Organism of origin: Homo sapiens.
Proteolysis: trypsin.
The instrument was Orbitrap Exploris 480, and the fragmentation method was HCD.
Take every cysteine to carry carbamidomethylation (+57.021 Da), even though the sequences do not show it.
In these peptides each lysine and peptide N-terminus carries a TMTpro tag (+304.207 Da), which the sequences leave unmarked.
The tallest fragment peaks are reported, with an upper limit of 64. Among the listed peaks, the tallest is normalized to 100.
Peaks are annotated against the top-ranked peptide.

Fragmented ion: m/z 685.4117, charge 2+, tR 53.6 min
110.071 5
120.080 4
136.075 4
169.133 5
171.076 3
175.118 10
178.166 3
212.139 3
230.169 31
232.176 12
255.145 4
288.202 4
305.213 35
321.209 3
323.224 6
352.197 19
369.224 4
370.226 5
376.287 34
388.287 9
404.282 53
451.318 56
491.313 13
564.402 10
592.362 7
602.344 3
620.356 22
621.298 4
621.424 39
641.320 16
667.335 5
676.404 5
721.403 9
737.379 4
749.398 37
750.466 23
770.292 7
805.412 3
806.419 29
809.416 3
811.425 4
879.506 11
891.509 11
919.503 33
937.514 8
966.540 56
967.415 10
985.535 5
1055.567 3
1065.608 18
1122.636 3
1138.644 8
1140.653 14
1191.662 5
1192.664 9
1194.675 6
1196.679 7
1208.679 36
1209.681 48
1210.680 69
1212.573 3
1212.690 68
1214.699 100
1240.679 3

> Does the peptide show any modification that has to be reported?
Yes. What should be reported: deamidation on Q3.

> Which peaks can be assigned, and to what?
- y1 +K, 451.318
- y2 +L, 564.402
- y3 +G, 621.424
- y4 +E, 750.466
- y5 +Q[Deamidated], 879.506
- y6 +S, 966.540
- b1 +V, 404.282
- b2 +S, 491.313
- b3 +Q[Deamidated], 620.356
- b4 +E, 749.398
- b5 +G, 806.419
- b6 +L, 919.503
- b3-18, 602.344
- a1, 376.287
- a3, 592.362
- a4, 721.403
- a6, 891.509
- precursor-18^2, 676.404
- tag ion, 305.213

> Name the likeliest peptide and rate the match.
VSQ[Deamidated]EGLK
Est. probability: 99%